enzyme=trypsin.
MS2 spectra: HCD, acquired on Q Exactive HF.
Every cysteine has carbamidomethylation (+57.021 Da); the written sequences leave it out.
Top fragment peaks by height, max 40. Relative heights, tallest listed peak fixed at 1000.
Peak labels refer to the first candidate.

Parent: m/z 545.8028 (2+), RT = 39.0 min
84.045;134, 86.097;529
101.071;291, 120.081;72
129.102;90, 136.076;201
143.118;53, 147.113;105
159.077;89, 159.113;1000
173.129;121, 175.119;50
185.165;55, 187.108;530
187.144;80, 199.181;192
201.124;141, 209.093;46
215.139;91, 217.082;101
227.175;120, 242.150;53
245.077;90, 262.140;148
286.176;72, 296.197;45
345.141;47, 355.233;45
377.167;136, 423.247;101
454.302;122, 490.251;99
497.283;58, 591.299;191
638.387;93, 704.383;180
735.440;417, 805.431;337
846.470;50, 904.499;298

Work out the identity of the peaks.
* 86.097 = immonium L/I
* 129.102 = y_1-H2O
* 147.113 = y_1
* 159.113 = a_2
* 173.129 = internal VT-CO
* 187.108 = b_2
* 187.144 = internal TL-CO
* 201.124 = internal VT
* 215.139 = internal TL
* 262.140 = y_2
* 286.176 = b_3
* 377.167 = y_3
* 490.251 = y_4
* 591.299 = y_5
* 704.383 = y_6
* 805.431 = y_7
* 904.499 = y_8

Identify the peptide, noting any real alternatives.
SVVTLTIDDK (prob. 99%)

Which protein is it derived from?
Hydrogenase subunit (hoxU, P74022), residues 2 to 11.